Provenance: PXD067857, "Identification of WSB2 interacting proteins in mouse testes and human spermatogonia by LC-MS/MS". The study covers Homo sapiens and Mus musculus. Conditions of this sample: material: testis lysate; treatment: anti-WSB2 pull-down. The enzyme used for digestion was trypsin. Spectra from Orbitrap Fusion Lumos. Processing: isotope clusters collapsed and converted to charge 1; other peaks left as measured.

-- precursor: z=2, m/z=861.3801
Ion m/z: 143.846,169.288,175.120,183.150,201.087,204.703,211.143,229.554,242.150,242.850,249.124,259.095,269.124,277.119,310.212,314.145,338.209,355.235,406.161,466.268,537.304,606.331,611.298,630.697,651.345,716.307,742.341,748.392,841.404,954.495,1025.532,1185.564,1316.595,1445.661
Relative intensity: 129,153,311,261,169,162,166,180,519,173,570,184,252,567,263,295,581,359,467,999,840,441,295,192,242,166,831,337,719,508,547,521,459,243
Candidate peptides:
* FEEMC[Carbamidomethyl]ALVMGMFTR (99%)
PTMs: carbamidomethylation on C5; Formula: C74H116N18O21S4; Mass error: +0.7 ppm; Backbone bonds with an ion: 9 of 13; Source protein: Protein O-GlcNAcase (Oga, Q9EQQ9); Measured neutral mass: 1720.746 Da
Fragment ions: 742.341 y6+ | 841.404 y7+ | 249.124 a2+ | 277.119 b2+ | 1025.532 y9+ | 1185.564 y10+ | 954.495 y8+ | 406.161 b3+ | 1316.595 y11+ | 175.120 y1+ | 611.298 y5+ | 1445.661 y12+ | 259.095 internal-EE